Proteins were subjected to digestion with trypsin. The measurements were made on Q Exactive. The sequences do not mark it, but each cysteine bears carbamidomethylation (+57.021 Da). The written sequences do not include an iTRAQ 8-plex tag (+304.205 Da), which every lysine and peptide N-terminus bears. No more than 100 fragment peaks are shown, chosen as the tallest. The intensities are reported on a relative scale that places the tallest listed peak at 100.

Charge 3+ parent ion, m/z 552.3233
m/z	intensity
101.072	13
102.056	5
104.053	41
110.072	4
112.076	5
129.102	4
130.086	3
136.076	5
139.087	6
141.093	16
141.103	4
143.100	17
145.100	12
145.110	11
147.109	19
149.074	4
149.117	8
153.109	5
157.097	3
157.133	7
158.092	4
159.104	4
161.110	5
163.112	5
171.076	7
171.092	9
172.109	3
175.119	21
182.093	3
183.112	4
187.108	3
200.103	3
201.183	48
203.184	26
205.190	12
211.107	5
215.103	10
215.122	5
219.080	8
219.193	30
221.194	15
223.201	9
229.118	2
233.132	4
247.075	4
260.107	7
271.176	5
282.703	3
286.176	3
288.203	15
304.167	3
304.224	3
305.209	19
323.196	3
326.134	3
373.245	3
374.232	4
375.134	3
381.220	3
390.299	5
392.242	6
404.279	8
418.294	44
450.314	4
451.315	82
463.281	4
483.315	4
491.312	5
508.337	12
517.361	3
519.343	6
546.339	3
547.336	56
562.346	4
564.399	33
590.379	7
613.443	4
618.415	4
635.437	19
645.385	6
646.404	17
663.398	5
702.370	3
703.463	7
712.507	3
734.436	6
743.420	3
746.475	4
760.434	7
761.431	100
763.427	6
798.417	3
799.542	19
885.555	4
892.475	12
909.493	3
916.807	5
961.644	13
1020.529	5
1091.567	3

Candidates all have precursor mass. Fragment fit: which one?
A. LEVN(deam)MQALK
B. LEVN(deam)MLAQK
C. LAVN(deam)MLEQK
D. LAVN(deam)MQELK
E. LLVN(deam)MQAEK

Candidate A: LEVN(deam)MQALK. Matches among the b and y ions: 11 for A, 6 for B, 2 for C, 5 for D and 2 for E.

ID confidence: high
Matched peaks: 101.07 Q immonium, 102.06 E immonium, 104.05 M immonium, 172.11 QA-CO internal, 187.11 VN(deam)-CO internal, 200.10 QA internal, 211.11 EV-H2O internal, 215.10 VN(deam) internal, 219.08 N(deam)M-CO internal, 229.12 EV internal, 247.08 N(deam)M internal, 260.11 MQ internal, 282.70 y2^2+, 305.21 tag ion, 375.13 N(deam)MQ internal, 390.30 a1, 418.29 b1, 451.32 y1, 519.34 a2, 547.34 b2, 564.40 y2, 618.42 a3, 635.44 y3, 646.40 b3, 743.42 b4-H2O, 761.43 b4, 892.48 b5, 1020.53 b6, 1091.57 b7